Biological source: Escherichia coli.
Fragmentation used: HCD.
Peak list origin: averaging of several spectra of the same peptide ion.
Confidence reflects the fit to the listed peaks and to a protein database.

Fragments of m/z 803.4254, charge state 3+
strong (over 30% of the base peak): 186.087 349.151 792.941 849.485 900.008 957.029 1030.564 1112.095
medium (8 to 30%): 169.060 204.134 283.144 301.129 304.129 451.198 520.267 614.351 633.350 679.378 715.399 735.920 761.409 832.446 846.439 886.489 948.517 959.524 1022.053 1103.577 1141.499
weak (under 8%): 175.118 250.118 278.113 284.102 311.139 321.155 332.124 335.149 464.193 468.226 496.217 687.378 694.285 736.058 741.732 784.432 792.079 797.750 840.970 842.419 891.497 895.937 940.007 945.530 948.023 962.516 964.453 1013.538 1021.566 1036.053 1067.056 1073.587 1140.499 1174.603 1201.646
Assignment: ANYFNTLNLRQQLAQLGKC[+57.0215]R
Conf.: 0.99
Also possible: -
Modified residues: carbamidomethylation on C19; Chemical formula: C104H170N34O30S; Theoretical neutral mass: 2407.2543 Da; Cleavages seen: 17 of 19; Organism: Escherichia coli
Annotation:
- y1, 175.118
- y2, 335.149
- y4, 520.267
- y5, 633.350
- y6, 761.409
- y7, 832.446
- y8, 945.530
- y9, 1073.587
- y10, 1201.646
- y11++, 679.378
- y12++, 735.920
- y13++, 792.941
- y14++, 849.485
- y15++, 900.008
- y16++, 957.029
- y17++, 1030.564
- y17+++, 687.378
- y18++, 1112.095
- y18+++, 741.732
- b2, 186.087
- b3, 349.151
- b4, 496.217
- y13-NH3++, 784.432
- y14-NH3++, 840.970
- y15-NH3++, 891.497
- y16-H2O++, 948.023
- y16-NH3++, 948.517
- y17-H2O++, 1021.566
- y17-NH3++, 1022.053
- y18-NH3++, 1103.577
- b2-NH3, 169.060
- b3-NH3, 332.124
- b6-NH3, 694.285
- a3, 321.155
- a4, 468.226
- precursor-NH3+++, 797.750
- int. NY-CO, 250.118
- int. NY, 278.113
- int. YF-CO, 283.144
- int. YF, 311.139